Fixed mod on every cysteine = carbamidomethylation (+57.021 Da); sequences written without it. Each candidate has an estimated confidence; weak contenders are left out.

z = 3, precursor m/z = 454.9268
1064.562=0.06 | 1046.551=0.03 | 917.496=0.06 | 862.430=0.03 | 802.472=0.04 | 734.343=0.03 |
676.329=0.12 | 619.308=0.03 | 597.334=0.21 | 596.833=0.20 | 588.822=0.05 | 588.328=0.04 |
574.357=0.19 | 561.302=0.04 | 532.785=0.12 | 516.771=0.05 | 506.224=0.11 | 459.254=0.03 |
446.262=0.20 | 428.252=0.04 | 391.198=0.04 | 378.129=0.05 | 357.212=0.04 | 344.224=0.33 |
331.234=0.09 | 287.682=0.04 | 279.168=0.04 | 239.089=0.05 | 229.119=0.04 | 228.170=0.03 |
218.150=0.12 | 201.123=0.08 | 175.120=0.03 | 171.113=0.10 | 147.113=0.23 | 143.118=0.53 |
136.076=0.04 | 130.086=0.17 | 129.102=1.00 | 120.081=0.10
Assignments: y1-H2O (129.102); a2 (143.118); y6(2+) (344.224); y1 (147.113); y10(2+) isotope (597.334); y10(2+) (596.833); y4 (446.262); y5 (574.357); y1-NH3 (130.086); y9(2+) (532.785); y2 (218.150); b6 (676.329); int KFDD (506.224); b2 (171.113); immonium F (120.081); y3 (331.234); y2-NH3 (201.123); y9 (1064.562); b9(2+) (516.771); int FDD (378.129); b5 (561.302); int DIK (357.212); y4-H2O (428.252); int DI (229.119); y5(2+) (287.682); y7 (802.472); y5-NH3(2+) (279.168); int KFD (391.198); y9-H2O (1046.551); int VK (228.170); b8(2+) (459.254)
Potential peptides: {"AVKFDDIKDIAK": 0.99}
Elemental formula: C62H103N15O19
Precursor mass error: +2.3 ppm
Cleavages seen: 9 of 11
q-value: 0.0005
From protein: Ankyrin repeats family protein (C7S16_1009, A0AAW9D1P8)
Position in protein: 45-56
Protein's organism: Burkholderia thailandensis
Precursor neutral mass: 1361.759 Da
Residues the ladder does not order: A1-V2, F4-D5

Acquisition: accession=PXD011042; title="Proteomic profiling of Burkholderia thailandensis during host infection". Species listed for the study: Homo sapiens and Burkholderia thailandensis. Click reaction with biotin-alkyne and streptavidin enrichment; short SDS-PAGE lane cut into 10 bands, in-gel trypsin digestion; nanoLC C18 coupled to Q Exactive, data-dependent top-15, label-free spectral counting. Sample details: extract: total lysate (input); fraction: gel band 9. Protease for the digest: trypsin. Analysis was carried out on Q Exactive.